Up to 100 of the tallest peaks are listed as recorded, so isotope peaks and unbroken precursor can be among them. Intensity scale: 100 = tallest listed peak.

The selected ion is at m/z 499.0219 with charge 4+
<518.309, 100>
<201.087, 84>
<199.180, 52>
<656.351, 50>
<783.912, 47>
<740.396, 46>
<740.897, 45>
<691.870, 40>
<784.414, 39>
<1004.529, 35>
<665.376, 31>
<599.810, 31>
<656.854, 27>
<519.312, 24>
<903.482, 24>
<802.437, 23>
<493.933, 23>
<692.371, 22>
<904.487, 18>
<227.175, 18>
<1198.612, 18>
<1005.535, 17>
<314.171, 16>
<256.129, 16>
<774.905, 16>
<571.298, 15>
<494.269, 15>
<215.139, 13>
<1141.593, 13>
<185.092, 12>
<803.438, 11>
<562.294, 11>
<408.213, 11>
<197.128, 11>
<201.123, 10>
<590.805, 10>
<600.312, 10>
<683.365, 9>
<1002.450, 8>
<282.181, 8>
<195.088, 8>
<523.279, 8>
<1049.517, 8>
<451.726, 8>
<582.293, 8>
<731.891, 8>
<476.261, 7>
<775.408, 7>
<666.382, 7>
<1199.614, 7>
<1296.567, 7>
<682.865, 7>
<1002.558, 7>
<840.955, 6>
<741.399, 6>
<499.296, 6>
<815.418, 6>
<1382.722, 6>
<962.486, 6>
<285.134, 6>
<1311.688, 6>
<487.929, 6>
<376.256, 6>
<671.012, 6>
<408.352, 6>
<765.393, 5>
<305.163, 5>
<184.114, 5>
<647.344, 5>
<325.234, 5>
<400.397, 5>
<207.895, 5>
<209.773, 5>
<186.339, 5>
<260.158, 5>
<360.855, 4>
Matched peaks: y4 at 518.309; y5 +F at 665.376; y6 +H at 802.437; y7 +T at 903.482; y8 +T at 1004.529; y9 +H at 1141.593; y9^2 at 571.298; y10 +G at 1198.612; y10^2 at 599.810; y11 +L at 1311.688; y11^2 at 656.351; y12 +A at 1382.722; y12^2 at 691.870; y13^2 +P at 740.396; y13^3 at 493.933; y14^2 +S at 783.912; b2 +AE at 201.087; b3 +I at 314.171; y2-NH3 at 305.163; y9-H2O^2 at 562.294; y10-H2O^2 at 590.805; y11-H2O^2 at 647.344; y12-H2O^2 at 682.865; y14-H2O^2 at 774.905; int SP at 185.092; int GH at 195.088; int PV at 197.128; int II-CO at 199.180; int IS at 201.123; int II at 227.175; int SPA at 256.129; int PAL at 282.181; int HF at 285.134; int PALGH at 476.261; y13^3 13C at 494.269; y4 13C at 519.312; y10^2 13C at 600.312; y11^2 13C at 656.854; y5 13C at 666.382; y12-H2O^2 13C at 683.365; y12^2 13C at 692.371; y13^2 13C at 740.897; y13^2 13C2 at 741.399; y14-H2O^2 13C at 775.408; y14^2 13C at 784.414; y6 13C at 803.438; y7 13C at 904.487; y8 13C at 1005.535; y10 13C at 1199.614
Candidate: AEIISPALGHTTHFPVFR
Probability correct: 99%
Molecular formula: C93H141N25O24
Precursor mass error: +0.2 ppm
Protein: L-cysteine S-thiosulfotransferase subunit SoxA (soxA, Q8KDM7)
Species: Chlorobaculum tepidum
Precursor neutral mass: 1992.058 Da
Order taken from the database: A1-E2, P15-R18

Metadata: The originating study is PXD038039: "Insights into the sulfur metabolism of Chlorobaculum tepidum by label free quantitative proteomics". Organism of origin: Chlorobaculum tepidum TLS. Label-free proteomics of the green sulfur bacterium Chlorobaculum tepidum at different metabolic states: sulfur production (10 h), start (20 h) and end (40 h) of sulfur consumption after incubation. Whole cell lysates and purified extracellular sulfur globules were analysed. Conditions of this sample: material: whole cell lysate; time: 40 hours post incubation. Proteins were proteolysed with trypsin. Precursor fragmentation: HCD.